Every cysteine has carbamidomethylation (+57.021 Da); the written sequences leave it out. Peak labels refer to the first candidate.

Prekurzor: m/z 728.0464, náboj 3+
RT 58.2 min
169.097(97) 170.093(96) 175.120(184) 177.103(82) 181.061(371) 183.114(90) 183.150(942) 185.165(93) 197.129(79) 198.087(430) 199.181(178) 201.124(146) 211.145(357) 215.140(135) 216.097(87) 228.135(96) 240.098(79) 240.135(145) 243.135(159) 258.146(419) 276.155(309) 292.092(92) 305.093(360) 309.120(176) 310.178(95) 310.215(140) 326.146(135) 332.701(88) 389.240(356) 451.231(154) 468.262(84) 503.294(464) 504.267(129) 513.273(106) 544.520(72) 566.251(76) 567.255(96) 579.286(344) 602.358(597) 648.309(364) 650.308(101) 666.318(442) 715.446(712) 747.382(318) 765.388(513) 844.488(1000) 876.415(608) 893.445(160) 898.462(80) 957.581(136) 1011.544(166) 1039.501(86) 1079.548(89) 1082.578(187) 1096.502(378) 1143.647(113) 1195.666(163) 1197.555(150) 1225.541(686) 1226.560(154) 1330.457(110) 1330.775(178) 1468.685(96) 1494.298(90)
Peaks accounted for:
175.120: y1
503.294: y4
602.358: y5
715.446: y6
844.488: y7
957.581: y8
1143.647: y10
513.273: b4
747.382: b6
876.415: b7
1039.501: b8
1096.502: b9
1225.541: b10
1197.555: a10
Suggested sequence: LRQDFSEYGEIELVNTLR - firm, 99%
Mods: none
Elemental formula: C96H152N26O32
Calculated monoisotopic mass: 2181.1066 Da
Matched intensity: 36%
Cleavages seen: 11 of 17
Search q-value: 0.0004
Stretches of unproven order: L1-D4, F5-S6, N15-L17

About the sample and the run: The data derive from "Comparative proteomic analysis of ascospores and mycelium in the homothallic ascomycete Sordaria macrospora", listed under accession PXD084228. organism=Sordaria macrospora. Sample details: genotype: wild type; medium: SWG medium. Digested with trypsin. Acquisition details: instrument Q Exactive HF, fragmentation HCD.